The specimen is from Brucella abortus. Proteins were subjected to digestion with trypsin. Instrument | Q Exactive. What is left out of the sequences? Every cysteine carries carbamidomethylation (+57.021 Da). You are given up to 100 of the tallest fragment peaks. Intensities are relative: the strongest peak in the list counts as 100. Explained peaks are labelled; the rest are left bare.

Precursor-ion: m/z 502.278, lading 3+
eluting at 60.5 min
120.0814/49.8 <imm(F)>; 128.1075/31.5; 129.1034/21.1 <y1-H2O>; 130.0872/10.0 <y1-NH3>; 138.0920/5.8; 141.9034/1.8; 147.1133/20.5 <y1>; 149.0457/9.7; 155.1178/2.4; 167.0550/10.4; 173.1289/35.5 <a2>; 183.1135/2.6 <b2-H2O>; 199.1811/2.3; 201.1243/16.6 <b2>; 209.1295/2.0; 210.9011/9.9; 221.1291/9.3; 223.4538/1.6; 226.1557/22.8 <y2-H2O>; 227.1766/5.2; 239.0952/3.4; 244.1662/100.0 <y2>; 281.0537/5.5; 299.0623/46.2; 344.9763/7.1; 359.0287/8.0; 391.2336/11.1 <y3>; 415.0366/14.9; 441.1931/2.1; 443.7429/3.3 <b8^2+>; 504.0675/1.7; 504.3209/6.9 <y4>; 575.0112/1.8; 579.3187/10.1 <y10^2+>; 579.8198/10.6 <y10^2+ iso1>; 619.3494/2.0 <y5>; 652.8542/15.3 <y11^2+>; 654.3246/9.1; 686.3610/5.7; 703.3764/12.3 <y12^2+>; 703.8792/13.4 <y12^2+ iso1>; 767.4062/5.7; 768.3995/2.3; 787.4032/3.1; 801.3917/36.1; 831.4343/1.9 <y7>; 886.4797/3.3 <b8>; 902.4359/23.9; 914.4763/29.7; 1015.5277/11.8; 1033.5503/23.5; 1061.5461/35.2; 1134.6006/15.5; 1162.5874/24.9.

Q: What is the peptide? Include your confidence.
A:
#1 VTFGLRPDDIFPK: 0.99

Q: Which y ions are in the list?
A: y1, y2, y3, y4, y5, y7, y10, y11 and y12.

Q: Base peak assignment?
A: For m/z 244.1662, the assignment is y2: the last 2 residues (PK), charge 1+.

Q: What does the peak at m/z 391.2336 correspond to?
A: Peak at m/z 391.2336, assigned y3: the last 3 residues (FPK), charge 1+.